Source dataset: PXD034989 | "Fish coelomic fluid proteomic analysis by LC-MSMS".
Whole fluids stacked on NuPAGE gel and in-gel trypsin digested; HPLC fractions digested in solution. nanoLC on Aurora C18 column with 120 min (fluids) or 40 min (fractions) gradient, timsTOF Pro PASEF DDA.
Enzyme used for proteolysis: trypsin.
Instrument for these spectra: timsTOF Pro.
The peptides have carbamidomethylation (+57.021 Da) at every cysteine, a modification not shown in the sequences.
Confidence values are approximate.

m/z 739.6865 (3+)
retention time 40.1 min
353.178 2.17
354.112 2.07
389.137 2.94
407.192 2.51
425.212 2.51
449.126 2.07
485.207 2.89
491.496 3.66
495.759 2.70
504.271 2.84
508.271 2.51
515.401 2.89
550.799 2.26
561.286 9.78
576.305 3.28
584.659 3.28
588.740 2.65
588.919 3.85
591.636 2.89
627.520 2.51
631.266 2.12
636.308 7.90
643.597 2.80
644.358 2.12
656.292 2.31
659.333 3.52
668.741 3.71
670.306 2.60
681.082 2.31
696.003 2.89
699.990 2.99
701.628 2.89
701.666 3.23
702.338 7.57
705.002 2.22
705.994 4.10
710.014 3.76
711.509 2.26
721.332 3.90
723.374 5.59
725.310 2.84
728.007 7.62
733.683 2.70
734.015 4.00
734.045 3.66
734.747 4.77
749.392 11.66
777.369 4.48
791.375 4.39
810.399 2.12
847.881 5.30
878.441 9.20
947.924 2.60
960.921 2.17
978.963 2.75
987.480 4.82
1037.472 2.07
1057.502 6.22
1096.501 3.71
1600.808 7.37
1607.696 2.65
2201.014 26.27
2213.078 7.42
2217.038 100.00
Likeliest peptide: NECGRPPLGDDKELEGFQR
ID confidence: highly likely, 90%
Mods: only the fixed ones
Calculated mass: 2216.0280 Da
Explained intensity: 47%
Backbone bonds with an ion: 6 of 18
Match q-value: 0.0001
Precursor neutral mass: 2216.038 Da
Labelled peaks:
precursor: 2217.038
y6: 749.392
y9 2+: 561.286
y7: 878.441
y5: 636.308
y14: 1600.808
y17 2+: 987.480
b14 2+: 791.375
precursor-NH3 3+: 734.015
b10: 1096.501
y17-NH3 2+: 978.963
precursor-H2O 3+: 733.683
b12 2+: 670.306